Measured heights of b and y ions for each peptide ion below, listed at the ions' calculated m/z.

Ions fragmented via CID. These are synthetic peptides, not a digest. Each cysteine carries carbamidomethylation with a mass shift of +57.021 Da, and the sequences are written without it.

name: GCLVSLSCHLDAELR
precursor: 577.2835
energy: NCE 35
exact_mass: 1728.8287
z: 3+
1100.515 (1) <y9>
1014.450 (1) <b9>
1013.483 (1) <y8>
877.391 (1) <b8>
853.453 (1) <y7>
778.366 (1) <b14^2+>
756.896 (100) <y13^2+>
721.824 (2) <b13^2+>
717.360 (2) <b7>
716.394 (1) <y6>
700.354 (79) <y12^2+>
657.302 (1) <b12^2+>
650.819 (63) <y11^2+>
630.328 (4) <b6>
621.784 (1) <b11^2+>
607.303 (12) <y10^2+>
603.310 (1) <y5>
564.270 (1) <b10^2+>
550.761 (23) <y9^2+>
517.244 (3) <b5>
507.245 (7) <y8^2+>
488.283 (2) <y4>
430.212 (14) <b4>
427.230 (2) <y7^2+>
417.246 (1) <y3>
358.701 (1) <y6^2+>
331.143 (18) <b3>
302.158 (1) <y5^2+>
288.203 (3) <y2>
218.059 (13) <b2>
209.126 (1) <y3^2+>
175.119 (1) <y1>

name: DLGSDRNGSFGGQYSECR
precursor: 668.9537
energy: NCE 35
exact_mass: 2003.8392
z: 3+
1541.661 (1) <b15>
1454.630 (1) <b14>
1291.566 (2) <b13>
1247.511 (1) <y11>
1190.490 (1) <y10>
1163.508 (3) <b12>
1106.486 (4) <b11>
1103.458 (3) <y9>
1049.465 (10) <b10>
956.389 (16) <y8>
945.413 (1) <y17^2+>
915.871 (5) <b17^2+>
902.396 (11) <b9>
899.368 (12) <y7>
888.871 (100) <y16^2+>
860.361 (10) <y15^2+>
842.346 (7) <y6>
835.856 (6) <b16^2+>
816.845 (8) <y14^2+>
815.364 (4) <b8>
771.334 (8) <b15^2+>
759.331 (3) <y13^2+>
758.343 (3) <b7>
727.818 (33) <b14^2+>
714.288 (51) <y5>
681.281 (1) <y12^2+>
646.287 (44) <b13^2+>
644.300 (7) <b6>
624.259 (9) <y11^2+>
595.748 (5) <y10^2+>
582.257 (6) <b12^2+>
553.747 (9) <b11^2+>
552.232 (23) <y9^2+>
551.224 (43) <y4>
525.236 (6) <b10^2+>
488.199 (2) <b5>
478.698 (9) <y8^2+>
464.192 (12) <y3>
451.702 (4) <b9^2+>
450.187 (4) <y7^2+>
421.677 (3) <y6^2+>
408.186 (1) <b8^2+>
373.172 (2) <b4>
357.647 (3) <y5^2+>
335.150 (9) <y2>
286.140 (2) <b3>
276.116 (1) <y4^2+>
229.118 (4) <b2>

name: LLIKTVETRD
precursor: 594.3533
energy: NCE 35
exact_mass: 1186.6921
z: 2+
1074.615 (1) <y9>
1054.662 (1) <b9>
961.531 (18) <y8>
898.561 (1) <b8>
848.447 (38) <y7>
797.513 (20) <b7>
720.352 (100) <y6>
668.471 (4) <b6>
619.305 (25) <y5>
569.402 (10) <b5>
537.811 (12) <y9^2+>
527.835 (29) <b9^2+>
520.236 (15) <y4>
481.269 (42) <y8^2+>
468.354 (5) <b4>
424.727 (21) <y7^2+>
399.260 (1) <b7^2+>
391.194 (44) <y3>
360.680 (1) <y6^2+>
340.259 (8) <b3>
310.156 (1) <y5^2+>
290.146 (1) <y2>
285.205 (1) <b5^2+>
227.175 (24) <b2>

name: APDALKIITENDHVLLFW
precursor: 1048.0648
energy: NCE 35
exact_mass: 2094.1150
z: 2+
1743.964 (3) <b16>
1740.968 (1) <y14>
1630.880 (13) <b15>
1627.884 (8) <y13>
1517.796 (39) <b14>
1499.789 (32) <y12>
1418.727 (17) <b13>
1386.705 (38) <y11>
1281.668 (31) <b12>
1273.621 (53) <y10>
1172.573 (17) <y9>
1166.642 (13) <b11>
1052.599 (9) <b10>
1012.546 (6) <y17^2+>
929.488 (11) <y7>
923.556 (85) <b9>
906.506 (39) <y15^2+>
822.508 (98) <b8>
815.944 (100) <b15^2+>
814.461 (31) <y6>
814.446 (31) <y13^2+>
750.398 (8) <y12^2+>
709.867 (86) <b13^2+>
709.424 (86) <b7>
677.402 (4) <y5>
641.338 (2) <b12^2+>
596.340 (34) <b6>
578.334 (24) <y4>
468.245 (29) <b5>
465.250 (6) <y3>
355.161 (8) <b4>
352.166 (24) <y2>

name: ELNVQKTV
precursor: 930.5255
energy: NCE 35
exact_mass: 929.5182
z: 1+
813.446 (100) <b7>
801.483 (13) <y7>
712.399 (25) <b6>
688.399 (12) <y6>
584.304 (37) <b5>
574.356 (9) <y5>
475.287 (17) <y4>
456.245 (23) <b4>
357.177 (14) <b3>
347.229 (14) <y3>

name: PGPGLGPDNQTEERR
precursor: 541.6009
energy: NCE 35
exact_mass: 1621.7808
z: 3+
1292.575 (2) <b13>
1201.556 (1) <y10>
1163.533 (1) <b12>
1047.481 (1) <y8>
1034.490 (1) <b11>
933.442 (1) <b10>
932.454 (2) <y7>
818.411 (3) <y6>
805.384 (1) <b9>
763.371 (92) <y14^2+>
734.861 (100) <y13^2+>
724.842 (3) <b14^2+>
691.341 (10) <b8>
690.353 (2) <y5>
686.334 (44) <y12^2+>
657.823 (17) <y11^2+>
601.281 (63) <y10^2+>
589.305 (1) <y4>
576.314 (1) <b7>
572.771 (14) <y9^2+>
524.244 (8) <y8^2+>
479.261 (4) <b6>
466.731 (33) <y7^2+>
460.263 (2) <y3>
422.240 (17) <b5>
409.709 (2) <y6^2+>
345.680 (1) <y5^2+>
331.220 (2) <y2>
309.156 (5) <b4>
252.134 (1) <b3>
230.635 (2) <y3^2+>
175.119 (2) <y1>
166.114 (3) <y2^2+>
155.081 (2) <b2>

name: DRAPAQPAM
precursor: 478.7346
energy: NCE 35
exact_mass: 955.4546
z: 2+
841.435 (1) <y8>
807.411 (16) <b8>
736.374 (1) <b7>
685.334 (3) <y7>
639.321 (100) <b6>
614.297 (4) <y6>
517.244 (1) <y5>
511.262 (3) <b5>
446.207 (11) <y4>
440.225 (1) <b4>
421.221 (2) <y8^2+>
404.209 (52) <b8^2+>
368.690 (14) <b7^2+>
343.172 (4) <b3>
320.164 (2) <b6^2+>
318.148 (81) <y3>
272.135 (2) <b2>
256.135 (1) <b5^2+>
221.095 (2) <y2>
150.058 (5) <y1>

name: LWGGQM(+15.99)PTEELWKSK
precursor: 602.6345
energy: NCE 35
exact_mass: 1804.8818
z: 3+
1444.657 (1) <b12>
1264.624 (1) <y10>
1258.577 (1) <b11>
1145.493 (1) <b10>
1117.589 (1) <y9>
1020.536 (1) <y8>
1016.451 (1) <b9>
919.488 (1) <y7>
887.408 (1) <b8>
846.906 (10) <y14^2+>
830.395 (1) <b14^2+>
790.446 (1) <y6>
786.360 (1) <b7>
753.867 (100) <y13^2+>
725.356 (3) <y12^2+>
696.845 (1) <y11^2+>
689.308 (1) <b6>
661.403 (1) <y5>
632.816 (1) <y10^2+>
559.298 (3) <y9^2+>
548.319 (1) <y4>
542.272 (1) <b5>
510.772 (1) <y8^2+>
460.248 (1) <y7^2+>
362.240 (1) <y3>
357.192 (1) <b3>
331.205 (1) <y5^2+>
300.171 (8) <b2>
234.145 (1) <y2>
181.624 (1) <y3^2+>